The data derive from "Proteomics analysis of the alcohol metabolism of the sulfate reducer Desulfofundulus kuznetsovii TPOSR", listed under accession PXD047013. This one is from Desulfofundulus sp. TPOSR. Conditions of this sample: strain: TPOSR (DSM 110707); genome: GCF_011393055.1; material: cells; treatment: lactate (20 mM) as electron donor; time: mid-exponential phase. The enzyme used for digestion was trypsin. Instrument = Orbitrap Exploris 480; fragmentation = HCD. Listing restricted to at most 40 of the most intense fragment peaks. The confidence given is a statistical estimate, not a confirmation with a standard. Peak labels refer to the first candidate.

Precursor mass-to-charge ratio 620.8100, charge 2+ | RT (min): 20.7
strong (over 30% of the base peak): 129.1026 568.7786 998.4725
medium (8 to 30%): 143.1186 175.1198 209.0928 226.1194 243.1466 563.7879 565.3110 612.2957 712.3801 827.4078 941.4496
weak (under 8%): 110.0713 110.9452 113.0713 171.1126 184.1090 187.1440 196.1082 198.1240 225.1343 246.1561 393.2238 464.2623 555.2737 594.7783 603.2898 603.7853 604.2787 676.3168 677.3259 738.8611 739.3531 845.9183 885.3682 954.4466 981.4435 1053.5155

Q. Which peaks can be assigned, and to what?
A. 998.4725 -> y9 | 612.2957 -> p-NH3^2 | 563.7879 -> y10^2 | 712.3801 -> y6 | 941.4496 -> y8 | 226.1194 -> b2-NH3 | 827.4078 -> y7 | 565.3110 -> y5 | 243.1466 -> b2 | 175.1198 -> y1 | 464.2623 -> y4 | 981.4435 -> y9-NH3 | 246.1561 -> y2 | 225.1343 -> b2-H2O | 393.2238 -> y3 | 555.2737 -> y10-NH3^2

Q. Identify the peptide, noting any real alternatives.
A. NKGNDFTAFAR
P(correct): 99%

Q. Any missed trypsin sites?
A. 1, C-terminal to K2.

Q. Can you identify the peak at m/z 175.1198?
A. The signal at m/z 175.1198 is annotated y1: the last residue (R), charge 1+.

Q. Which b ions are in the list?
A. b2.